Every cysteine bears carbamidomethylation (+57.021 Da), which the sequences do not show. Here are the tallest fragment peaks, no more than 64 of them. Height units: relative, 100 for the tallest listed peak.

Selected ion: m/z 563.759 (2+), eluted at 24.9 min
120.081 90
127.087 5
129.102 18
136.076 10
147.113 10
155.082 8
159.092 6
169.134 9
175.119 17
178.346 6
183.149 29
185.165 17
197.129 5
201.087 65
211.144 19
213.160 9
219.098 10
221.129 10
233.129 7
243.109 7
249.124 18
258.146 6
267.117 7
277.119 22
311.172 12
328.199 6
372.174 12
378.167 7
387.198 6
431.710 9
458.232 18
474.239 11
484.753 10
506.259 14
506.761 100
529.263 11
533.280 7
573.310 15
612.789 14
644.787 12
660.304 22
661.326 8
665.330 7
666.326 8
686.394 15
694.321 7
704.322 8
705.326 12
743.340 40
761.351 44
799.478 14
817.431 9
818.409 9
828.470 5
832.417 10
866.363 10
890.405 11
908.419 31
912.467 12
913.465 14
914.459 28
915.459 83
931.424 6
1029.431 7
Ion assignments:
219.098,y2 +EA
258.146,b2 +KE
529.263,b5 +AEA
660.304,b6 +M
761.351,b7 +T
908.419,b8 +F
201.087,y2-H2O
311.172,b3-H2O
743.340,b7-H2O
372.174,b7-H2O²⁺
890.405,b8-H2O
378.167,int. TFE
120.081,immonium F
Top hit: KEAEAMTFEA
Confidence in the match: near certain
Competing matches: none found
Modifications: none
Elemental formula: C48H75N11O18S
Calculated monoisotopic mass: 1125.5012 Da
Backbone bonds with an ion: 5 of 9
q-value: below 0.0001
Order not fixed by the main ion series: K1-E2, A3-A5, E9-A10

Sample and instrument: Sample origin: Arabidopsis thaliana. Label-free proteomics of Arabidopsis seedlings overexpressing AtYchF1 or AtRPS7 in their respective knockdown mutant backgrounds. Lines expressing interaction-deficient mutant forms are included to assess the functional significance of the YchF1–RPS7 interaction, with Columbia wild type as a control. Conditions of this sample: material: whole seedlings; time: 11 days old. Proteins were cut into peptides with trypsin. Fragmentation was carried out by HCD, with Orbitrap Fusion Lumos as the instrument.